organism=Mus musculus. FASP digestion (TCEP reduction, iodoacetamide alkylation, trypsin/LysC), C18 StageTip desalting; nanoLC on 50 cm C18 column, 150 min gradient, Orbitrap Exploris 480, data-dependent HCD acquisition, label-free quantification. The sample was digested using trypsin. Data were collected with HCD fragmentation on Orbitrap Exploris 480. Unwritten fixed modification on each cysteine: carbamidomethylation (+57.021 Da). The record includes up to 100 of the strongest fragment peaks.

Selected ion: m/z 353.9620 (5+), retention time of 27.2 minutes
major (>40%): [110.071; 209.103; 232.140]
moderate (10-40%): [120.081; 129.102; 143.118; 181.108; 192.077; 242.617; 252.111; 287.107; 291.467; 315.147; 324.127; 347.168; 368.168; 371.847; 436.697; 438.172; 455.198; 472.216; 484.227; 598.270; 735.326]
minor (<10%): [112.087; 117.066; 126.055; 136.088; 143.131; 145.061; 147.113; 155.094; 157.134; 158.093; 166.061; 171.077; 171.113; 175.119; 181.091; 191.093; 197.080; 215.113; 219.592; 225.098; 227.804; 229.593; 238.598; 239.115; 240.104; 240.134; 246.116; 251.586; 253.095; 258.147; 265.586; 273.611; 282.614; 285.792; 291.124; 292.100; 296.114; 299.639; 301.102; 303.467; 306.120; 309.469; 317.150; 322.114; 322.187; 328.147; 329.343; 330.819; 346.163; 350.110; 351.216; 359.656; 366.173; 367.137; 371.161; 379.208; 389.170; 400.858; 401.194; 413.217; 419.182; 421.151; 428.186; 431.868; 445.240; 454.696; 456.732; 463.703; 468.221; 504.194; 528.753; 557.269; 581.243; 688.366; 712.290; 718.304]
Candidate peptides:
  AHDNQSGLAHHNHDGR, secure, 99%
Precursor error: -3.0 ppm; Share of listed intensity explained: 71%; Bond coverage: 14 of 15; Precursor neutral mass: 1764.774 Da
Annotation: 110.071 (Imm-H) | 112.087 (Imm-R-NH3) | 117.066 (SG-CO internal) | 143.118 (GL-CO internal) | 145.061 (SG internal) | 158.093 (y1-NH3) | 171.113 (GL internal) | 175.119 (y1) | 181.108 (a2) | 191.093 (b2-H2O) | 209.103 (b2) | 215.113 (y2-NH3) | 219.592 (b4++) | 225.098 (HD-CO internal) | 232.140 (y2) | 240.134 (SGL-H2O internal) | 242.617 (y4++) | 252.111 (HN internal) | 253.095 (HD internal) | 258.147 (SGL internal) | 291.124 (y5-NH3++) | 291.467 (y7+++) | 299.639 (y5++) | 306.120 (b3-H2O) | 315.147 (y8+++) | 322.187 (LAH internal) | 324.127 (b3) | 346.163 (AHH internal) | 347.168 (y3) | 359.656 (y6-NH3++) | 367.137 (HDN internal) | 368.168 (y6++) | 371.847 (y10+++) | 379.208 (GLAH internal) | 389.170 (HHN internal) | 400.858 (y11+++) | 401.194 (y11+++ 13C) | 421.151 (b4-NH3) | 436.697 (y7++) | 438.172 (b4) | 463.703 (y8-NH3++) | 472.216 (y8++) | 484.227 (y4) | 504.194 (HNHD internal) | 528.753 (y9++) | 557.269 (y10++) | 581.243 (y5-NH3) | 598.270 (y5) | 718.304 (y6-NH3) | 735.326 (y6)